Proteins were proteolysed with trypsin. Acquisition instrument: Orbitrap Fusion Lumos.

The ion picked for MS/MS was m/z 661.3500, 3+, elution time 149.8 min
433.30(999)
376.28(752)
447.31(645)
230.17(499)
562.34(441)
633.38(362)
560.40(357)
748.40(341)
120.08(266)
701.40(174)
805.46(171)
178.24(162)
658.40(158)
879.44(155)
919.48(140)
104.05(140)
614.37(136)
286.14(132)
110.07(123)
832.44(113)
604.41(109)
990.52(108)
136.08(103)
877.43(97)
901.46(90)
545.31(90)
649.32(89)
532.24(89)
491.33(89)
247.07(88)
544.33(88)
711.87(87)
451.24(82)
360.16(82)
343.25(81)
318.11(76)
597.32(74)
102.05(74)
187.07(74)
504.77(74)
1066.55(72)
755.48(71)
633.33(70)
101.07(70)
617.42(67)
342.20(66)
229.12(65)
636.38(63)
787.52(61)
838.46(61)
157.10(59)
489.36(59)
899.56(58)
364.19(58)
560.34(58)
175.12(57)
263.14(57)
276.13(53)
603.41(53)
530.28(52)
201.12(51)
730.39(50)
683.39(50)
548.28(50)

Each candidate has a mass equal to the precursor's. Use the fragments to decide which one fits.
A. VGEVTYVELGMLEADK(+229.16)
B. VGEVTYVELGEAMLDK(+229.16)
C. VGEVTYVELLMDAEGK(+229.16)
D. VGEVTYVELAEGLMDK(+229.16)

C = VGEVTYVELLMDAEGK(+229.16). Count of matched b and y ions: 8 for A, 7 for B, 10 for C and 7 for D.

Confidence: 0.99
Peak identities: 102.05 [immonium E]; 104.05 [immonium M]; 136.08 [immonium Y]; 157.10 [b2]; 187.07 [internal-GE]; 201.12 [internal-VT]; 229.12 [internal-EV]; 230.17 [intact tag]; 247.07 [internal-MD]; 263.14 [internal-YV]; 286.14 [b3]; 318.11 [internal-MDA]; 342.20 [internal-VEL]; 360.16 [internal-LMD]; 364.19 [internal-VTY]; 376.28 [y1]; 433.30 [y2]; 544.33 [y3-H2O]; 545.31 [y3-NH3]; 562.34 [y3]; 633.38 [y4]; 649.32 [b6]; 877.43 [b8]; 879.44 [y6]; 990.52 [b9]